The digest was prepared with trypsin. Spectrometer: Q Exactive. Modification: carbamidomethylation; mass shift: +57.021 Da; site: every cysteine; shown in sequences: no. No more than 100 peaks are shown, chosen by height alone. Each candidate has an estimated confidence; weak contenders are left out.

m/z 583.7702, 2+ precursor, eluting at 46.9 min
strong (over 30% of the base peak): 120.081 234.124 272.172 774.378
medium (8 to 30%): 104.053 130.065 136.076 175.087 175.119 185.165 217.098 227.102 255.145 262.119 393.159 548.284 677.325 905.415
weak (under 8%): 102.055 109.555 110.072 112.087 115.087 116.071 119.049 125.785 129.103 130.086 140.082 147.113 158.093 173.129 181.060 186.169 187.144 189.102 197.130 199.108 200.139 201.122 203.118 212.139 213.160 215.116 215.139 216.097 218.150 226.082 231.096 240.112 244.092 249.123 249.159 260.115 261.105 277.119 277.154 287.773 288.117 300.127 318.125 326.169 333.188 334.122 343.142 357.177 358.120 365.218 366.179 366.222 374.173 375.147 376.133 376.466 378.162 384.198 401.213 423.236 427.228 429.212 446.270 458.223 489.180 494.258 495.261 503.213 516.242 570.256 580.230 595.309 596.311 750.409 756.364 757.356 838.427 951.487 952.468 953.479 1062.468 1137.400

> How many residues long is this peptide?
Length: 9 residues.

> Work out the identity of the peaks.
y1 = 175.119 | y2 = 272.172 | y3 = 401.213 | y4 = 548.284 | y5 = 677.325 | y6 = 774.378 | y7 = 905.415 | b2 = 262.119 | b3 = 393.159 | y1-NH3 = 158.093 | y2-NH3 = 255.145 | y6-H2O = 756.364 | y6-NH3 = 757.356 | b3-H2O = 375.147 | b3-NH3 = 376.133 | a2 = 234.124 | internal-PE-CO = 199.108 | internal-PE = 227.102 | internal-EF-CO = 249.123 | internal-EF = 277.119 | internal-PEF = 374.173 | internal-PEFE = 503.213 | immonium E = 102.055 | immonium M = 104.053 | immonium R-NH3 = 112.087 | immonium F = 120.081

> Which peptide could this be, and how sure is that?
NFMPEFEPR 99%

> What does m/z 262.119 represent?
m/z 262.119 is b2: the first 2 residues (NF), charge 1+.

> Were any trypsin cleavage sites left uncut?
None.